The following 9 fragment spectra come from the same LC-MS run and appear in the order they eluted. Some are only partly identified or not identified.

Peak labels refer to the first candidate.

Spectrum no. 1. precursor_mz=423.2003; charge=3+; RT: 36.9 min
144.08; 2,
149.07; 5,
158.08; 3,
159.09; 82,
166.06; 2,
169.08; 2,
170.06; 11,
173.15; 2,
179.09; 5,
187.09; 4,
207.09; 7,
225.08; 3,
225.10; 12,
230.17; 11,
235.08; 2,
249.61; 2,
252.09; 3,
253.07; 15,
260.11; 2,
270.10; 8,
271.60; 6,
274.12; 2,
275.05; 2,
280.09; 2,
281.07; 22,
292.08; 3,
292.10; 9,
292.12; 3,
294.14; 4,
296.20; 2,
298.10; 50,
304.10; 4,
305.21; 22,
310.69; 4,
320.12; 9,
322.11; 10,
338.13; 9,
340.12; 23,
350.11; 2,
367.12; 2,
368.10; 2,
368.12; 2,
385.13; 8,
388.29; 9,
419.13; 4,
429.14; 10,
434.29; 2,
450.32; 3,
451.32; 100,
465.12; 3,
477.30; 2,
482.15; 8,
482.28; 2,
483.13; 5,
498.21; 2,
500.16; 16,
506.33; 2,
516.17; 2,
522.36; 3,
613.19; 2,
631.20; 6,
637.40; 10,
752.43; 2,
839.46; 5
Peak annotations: 159.09 [imm W], 292.08 [b2], 305.21 [intact tag], 310.69 [y2-NH3(2+)], 322.11 [HSD-H2O internal], 340.12 [HSD internal], 367.12 [C(cam)HS-H2O internal], 385.13 [C(cam)HS internal], 429.14 [b3], 434.29 [y1-NH3], 451.32 [y1], 500.16 [C(cam)HSD internal], 516.17 [b4], 613.19 [b5-H2O], 631.20 [b5], 637.40 [y2], 752.43 [y3], 839.46 [y4]
Peptide call: MC(cam)HSDWK(tmtpro)
P(correct): 98%
Source protein: Collagen alpha-1(I) chain (COL1A1, P02452) | Observed mass: 1266.579 Da | Residues whose order the peaks leave open: M1-C2

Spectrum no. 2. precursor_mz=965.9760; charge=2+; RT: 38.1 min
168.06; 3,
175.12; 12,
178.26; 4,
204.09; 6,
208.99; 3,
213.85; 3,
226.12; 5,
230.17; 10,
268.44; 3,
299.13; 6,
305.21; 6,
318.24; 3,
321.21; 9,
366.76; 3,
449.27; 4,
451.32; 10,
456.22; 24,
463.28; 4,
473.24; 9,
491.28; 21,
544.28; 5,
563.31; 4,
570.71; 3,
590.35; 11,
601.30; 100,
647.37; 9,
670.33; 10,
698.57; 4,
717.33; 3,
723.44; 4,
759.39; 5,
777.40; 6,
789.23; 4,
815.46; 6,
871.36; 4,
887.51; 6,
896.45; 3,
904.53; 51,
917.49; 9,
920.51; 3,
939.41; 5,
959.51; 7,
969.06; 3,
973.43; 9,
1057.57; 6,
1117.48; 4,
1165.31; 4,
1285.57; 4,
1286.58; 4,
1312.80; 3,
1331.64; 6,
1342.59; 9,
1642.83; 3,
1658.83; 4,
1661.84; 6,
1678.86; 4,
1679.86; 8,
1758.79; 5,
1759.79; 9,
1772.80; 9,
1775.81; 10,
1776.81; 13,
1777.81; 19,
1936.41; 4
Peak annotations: 175.12 [y1], 226.12 [GPA internal], 299.13 [P(ox)GQ internal], 305.21 [intact tag], 456.22 [y4-NH3], 463.28 [a2], 473.24 [y4], 491.28 [b2], 544.28 [y5], 590.35 [b3], 601.30 [y6], 647.37 [b4], 815.46 [b6], 959.51 [b8]
Peptide call: (tmtpro)-GEVGPAGSP(ox)GSNGAP(ox)GQR
P(correct): 70%
Observed mass: 1929.937 Da

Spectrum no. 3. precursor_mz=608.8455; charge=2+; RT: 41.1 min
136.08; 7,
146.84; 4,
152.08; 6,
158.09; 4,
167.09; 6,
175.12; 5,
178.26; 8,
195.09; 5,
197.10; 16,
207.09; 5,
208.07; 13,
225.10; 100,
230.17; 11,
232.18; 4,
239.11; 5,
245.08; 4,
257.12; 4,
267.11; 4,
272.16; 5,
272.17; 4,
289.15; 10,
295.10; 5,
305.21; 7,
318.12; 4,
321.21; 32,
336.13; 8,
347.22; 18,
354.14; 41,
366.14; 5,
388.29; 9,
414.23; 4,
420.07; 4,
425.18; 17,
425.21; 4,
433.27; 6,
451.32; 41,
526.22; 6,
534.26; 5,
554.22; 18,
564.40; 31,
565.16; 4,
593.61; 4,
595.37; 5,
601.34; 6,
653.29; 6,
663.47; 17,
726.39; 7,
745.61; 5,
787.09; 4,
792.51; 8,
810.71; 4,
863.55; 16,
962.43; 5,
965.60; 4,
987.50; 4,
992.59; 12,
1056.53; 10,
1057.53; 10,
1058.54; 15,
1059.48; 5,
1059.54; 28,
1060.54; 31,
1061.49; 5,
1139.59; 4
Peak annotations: 197.10 [a2], 207.09 [b2-H2O], 225.10 [b2], 239.11 [HE-CO internal], 267.11 [HE internal], 305.21 [intact tag], 336.13 [b3-H2O], 354.14 [b3], 425.18 [b4], 451.32 [y1], 526.22 [a5], 554.22 [b5], 564.40 [y2], 653.29 [b6], 663.47 [y3], 792.51 [y4], 863.55 [y5], 992.59 [y6]
Peptide call: SHEAEVLK(tmtpro)
P(correct): 99%
Source protein: Stathmin (STMN1, P16949) | Observed mass: 1215.676 Da | Residues whose order the peaks leave open: S1-H2

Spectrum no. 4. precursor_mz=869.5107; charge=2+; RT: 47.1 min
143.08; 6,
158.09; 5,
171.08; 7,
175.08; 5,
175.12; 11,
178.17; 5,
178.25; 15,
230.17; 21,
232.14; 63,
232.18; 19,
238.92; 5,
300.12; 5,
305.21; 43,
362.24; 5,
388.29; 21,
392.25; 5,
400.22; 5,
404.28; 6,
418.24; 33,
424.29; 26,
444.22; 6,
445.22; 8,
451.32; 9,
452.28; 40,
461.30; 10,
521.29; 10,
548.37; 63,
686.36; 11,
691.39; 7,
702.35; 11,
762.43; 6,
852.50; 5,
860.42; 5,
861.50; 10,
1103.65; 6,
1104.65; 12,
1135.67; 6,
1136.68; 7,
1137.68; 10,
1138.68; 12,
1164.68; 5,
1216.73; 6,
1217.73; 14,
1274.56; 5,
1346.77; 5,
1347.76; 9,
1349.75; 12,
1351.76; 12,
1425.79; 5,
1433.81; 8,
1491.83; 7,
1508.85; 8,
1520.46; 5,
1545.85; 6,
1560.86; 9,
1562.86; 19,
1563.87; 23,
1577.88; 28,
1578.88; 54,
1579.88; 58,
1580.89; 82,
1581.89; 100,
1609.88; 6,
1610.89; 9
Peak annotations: 158.09 [y1-NH3], 175.12 [y1], 232.14 [y2], 305.21 [intact tag], 392.25 [b1], 444.22 [y4], 521.29 [b2], 691.39 [b4], 762.43 [b5], 861.50 [b6], 1103.65 [y8], 1104.65 [y8 M+1], 1216.73 [y9], 1217.73 [y9 M+1]
Peptide call: (tmtpro)-SELGAVK(tmtpro)PDGR isolated at M+1
P(correct): 90%
Source protein: Xylosyltransferase 1 (XYLT1, Q86Y38) | Observed mass: 1737.007 Da (M+1 peak) | Residues whose order the peaks leave open: P8-D9

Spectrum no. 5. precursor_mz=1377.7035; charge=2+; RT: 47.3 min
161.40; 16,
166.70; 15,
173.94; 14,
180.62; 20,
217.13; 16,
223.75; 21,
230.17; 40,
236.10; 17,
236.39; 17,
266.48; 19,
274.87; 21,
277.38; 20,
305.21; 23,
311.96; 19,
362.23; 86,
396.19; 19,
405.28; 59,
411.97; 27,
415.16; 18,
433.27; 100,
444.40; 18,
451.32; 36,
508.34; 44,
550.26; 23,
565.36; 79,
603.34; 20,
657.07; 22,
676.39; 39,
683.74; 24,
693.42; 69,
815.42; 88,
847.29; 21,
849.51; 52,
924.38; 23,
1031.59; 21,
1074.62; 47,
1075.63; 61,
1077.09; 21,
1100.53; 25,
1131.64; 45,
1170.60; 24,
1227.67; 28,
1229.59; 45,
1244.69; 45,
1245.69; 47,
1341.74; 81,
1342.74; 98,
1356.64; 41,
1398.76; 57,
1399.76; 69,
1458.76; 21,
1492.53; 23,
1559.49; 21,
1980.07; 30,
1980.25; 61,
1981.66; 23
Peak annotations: 305.21 [intact tag], 362.23 [b1], 396.19 [QGPP(ox) internal], 405.28 [a2], 433.27 [b2], 451.32 [y1], 508.34 [y2], 550.26 [PP(ox)GPQG internal], 565.36 [y3], 603.34 [b4], 676.39 [y4-NH3], 693.42 [y4], 815.42 [b6], 849.51 [y6], 1074.62 [y8], 1075.63 [y8 M+1], 1100.53 [b9], 1131.64 [y9], 1227.67 [y10-NH3], 1244.69 [y10], 1245.69 [y10 M+1], 1341.74 [y11], 1342.74 [y11 M+1], 1356.64 [b12], 1398.76 [y12], 1399.76 [y12 M+1]
Peptide call: (tmtpro)-GAP(ox)GPDGNNGAQGPP(ox)GPQGVQGGK(tmtpro)
P(correct): 70%
Observed mass: 2753.392 Da

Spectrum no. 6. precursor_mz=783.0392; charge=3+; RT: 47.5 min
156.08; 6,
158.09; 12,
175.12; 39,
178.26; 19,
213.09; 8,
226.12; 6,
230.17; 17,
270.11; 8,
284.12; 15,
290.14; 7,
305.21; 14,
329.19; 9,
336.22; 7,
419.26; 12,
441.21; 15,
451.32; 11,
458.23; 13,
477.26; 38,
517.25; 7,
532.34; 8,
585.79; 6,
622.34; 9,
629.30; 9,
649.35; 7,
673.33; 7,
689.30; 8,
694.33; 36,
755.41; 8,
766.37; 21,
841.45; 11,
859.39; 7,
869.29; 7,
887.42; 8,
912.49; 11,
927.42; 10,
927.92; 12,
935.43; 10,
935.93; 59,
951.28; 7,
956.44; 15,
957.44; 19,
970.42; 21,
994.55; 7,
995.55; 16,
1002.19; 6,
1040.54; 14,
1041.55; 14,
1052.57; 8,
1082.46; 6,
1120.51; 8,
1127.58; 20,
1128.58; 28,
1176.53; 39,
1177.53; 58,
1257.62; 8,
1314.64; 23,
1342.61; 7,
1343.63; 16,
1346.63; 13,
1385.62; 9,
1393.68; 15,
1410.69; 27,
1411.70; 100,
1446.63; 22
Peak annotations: 158.09 [y1-NH3], 175.12 [y1], 270.11 [DPG internal], 284.12 [PGE internal], 305.21 [intact tag], 441.21 [y4-NH3], 458.23 [y4], 477.26 [b2], 585.79 [b9(2+)], 673.33 [y7], 859.39 [y9], 935.43 [y19(2+)], 935.93 [b17-H2O(2+)], 956.44 [y10], 957.44 [y10 M+1], 1176.53 [y12], 1177.53 [y12 M+1]
Peptide call: (tmtpro)-GDPGNRGPDGYPGEAGSPGER isolated at M+1
P(correct): 90%
Source protein: Collagen alpha-2(VI) chain (COL6A2, P12110) | Observed mass: 2346.096 Da (M+1 peak) | Residues whose order the peaks leave open: G1-D2, P3-D9, G10-Y11, G13-E14, A15-S17, P18-E20

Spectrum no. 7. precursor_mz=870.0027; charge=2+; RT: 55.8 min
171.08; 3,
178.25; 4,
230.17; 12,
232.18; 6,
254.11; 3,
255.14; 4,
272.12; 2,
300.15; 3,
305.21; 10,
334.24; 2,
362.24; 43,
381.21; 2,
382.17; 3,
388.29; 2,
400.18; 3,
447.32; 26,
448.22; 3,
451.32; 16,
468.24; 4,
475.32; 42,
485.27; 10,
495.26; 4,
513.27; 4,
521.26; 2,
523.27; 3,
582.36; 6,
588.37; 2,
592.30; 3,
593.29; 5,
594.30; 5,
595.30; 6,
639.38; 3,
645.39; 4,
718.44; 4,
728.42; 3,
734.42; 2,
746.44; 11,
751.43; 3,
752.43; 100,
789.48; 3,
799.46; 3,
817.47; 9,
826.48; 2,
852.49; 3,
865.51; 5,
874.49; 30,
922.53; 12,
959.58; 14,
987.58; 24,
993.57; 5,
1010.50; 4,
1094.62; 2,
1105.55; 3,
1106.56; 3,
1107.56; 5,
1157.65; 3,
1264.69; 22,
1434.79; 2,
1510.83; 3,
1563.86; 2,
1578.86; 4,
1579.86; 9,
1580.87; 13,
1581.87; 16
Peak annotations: 171.08 [P(ox)G internal], 254.11 [P(ox)GT-H2O internal], 272.12 [P(ox)GT internal], 305.21 [intact tag], 334.24 [a1], 362.24 [b1], 400.18 [P(ox)GTAG internal], 447.32 [a2], 451.32 [y1], 475.32 [b2], 513.27 [P(ox)GTAGL internal], 582.36 [y2], 588.37 [b3], 639.38 [y3], 645.39 [b4], 718.44 [a5], 728.42 [b5-H2O], 734.42 [y4-H2O], 746.44 [b5], 752.43 [y4], 789.48 [a6], 799.46 [b6-H2O], 817.47 [b6], 865.51 [y5], 874.49 [b7], 922.53 [y6], 959.58 [a8], 987.58 [b8], 993.57 [y7], 1094.62 [y8], 1157.65 [b10], 1264.69 [y10]
Peptide call: (tmtpro)-GLP(ox)GTAGLP(ox)GMK(tmtpro)
P(correct): 90%
Source protein: Collagen alpha-1(I) chain (COL1A1, P02452) | Observed mass: 1737.991 Da | Residues whose order the peaks leave open: none

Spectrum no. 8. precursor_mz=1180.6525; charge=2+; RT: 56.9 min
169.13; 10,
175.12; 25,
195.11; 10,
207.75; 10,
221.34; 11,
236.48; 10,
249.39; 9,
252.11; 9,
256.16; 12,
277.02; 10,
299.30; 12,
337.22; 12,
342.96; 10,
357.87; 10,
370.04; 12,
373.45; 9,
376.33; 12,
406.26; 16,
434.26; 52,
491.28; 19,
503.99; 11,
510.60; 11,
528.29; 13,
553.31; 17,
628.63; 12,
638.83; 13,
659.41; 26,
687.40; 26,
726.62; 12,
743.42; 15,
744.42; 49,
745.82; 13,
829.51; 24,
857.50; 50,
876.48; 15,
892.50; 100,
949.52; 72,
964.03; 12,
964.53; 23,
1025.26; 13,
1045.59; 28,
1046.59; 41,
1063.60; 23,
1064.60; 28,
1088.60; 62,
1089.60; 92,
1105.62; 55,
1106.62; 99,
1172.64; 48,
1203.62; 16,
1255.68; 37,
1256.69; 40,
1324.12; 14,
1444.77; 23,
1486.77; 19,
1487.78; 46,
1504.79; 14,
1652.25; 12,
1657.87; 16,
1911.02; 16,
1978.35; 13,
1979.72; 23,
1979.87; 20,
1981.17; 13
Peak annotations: 175.12 [y1], 406.26 [a1], 434.26 [b1], 491.28 [b2], 528.29 [y6], 553.31 [y12(2+)], 659.41 [a4], 687.40 [b4], 744.42 [b5], 829.51 [a6], 857.50 [b6], 892.50 [y10], 964.03 [y21(2+)], 964.53 [y21(2+) M+1], 1088.60 [y12-NH3], 1105.62 [y12], 1203.62 [y13-NH3], 1255.68 [b10], 1256.69 [b10 M+1], 1486.77 [y16-NH3]
Peptide call: (tmtpro)-EGPVGLP(ox)GIDGRPGPIGPAGAR
P(correct): 40%
Observed mass: 2359.290 Da

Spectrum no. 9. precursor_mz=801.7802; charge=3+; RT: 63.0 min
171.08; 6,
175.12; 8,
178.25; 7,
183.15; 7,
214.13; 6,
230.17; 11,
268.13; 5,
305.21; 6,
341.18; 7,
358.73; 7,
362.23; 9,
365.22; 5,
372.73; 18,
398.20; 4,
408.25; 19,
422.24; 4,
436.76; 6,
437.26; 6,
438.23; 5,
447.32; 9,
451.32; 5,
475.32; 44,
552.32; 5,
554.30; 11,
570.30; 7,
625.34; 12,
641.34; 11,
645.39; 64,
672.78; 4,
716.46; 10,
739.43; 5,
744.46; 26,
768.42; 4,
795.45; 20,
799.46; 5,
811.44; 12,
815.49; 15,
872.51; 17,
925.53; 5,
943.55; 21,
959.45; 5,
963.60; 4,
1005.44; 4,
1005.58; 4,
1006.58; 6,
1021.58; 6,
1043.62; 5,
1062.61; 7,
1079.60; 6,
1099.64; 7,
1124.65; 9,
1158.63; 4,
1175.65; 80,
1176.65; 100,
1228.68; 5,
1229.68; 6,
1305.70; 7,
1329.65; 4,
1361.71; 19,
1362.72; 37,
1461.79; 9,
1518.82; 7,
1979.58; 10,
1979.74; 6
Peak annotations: 171.08 [P(ox)G internal], 175.12 [y1], 268.13 [P(ox)GP internal], 305.21 [intact tag], 341.18 [P(ox)GVA internal], 362.23 [b1], 398.20 [P(ox)GVAG internal], 438.23 [P(ox)GPLG internal], 447.32 [a2], 475.32 [b2], 554.30 [y6], 625.34 [y7], 645.39 [b4], 716.46 [a5], 744.46 [b5], 795.45 [y9], 815.49 [b6], 872.51 [b7], 943.55 [b8], 1005.58 [y11], 1062.61 [y12], 1099.64 [b10], 1158.63 [y13-NH3], 1175.65 [y13], 1176.65 [y13 M+1], 1228.68 [b11], 1229.68 [b11 M+1], 1361.71 [y15]
Peptide call: (tmtpro)-GLP(ox)GVAGAVGEP(ox)GPLGIAGPPGAR
P(correct): 70%
Observed mass: 2402.319 Da

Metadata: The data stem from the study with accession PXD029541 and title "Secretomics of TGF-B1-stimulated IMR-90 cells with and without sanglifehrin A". This sample is of Homo sapiens origin. Cleavage enzyme: trypsin.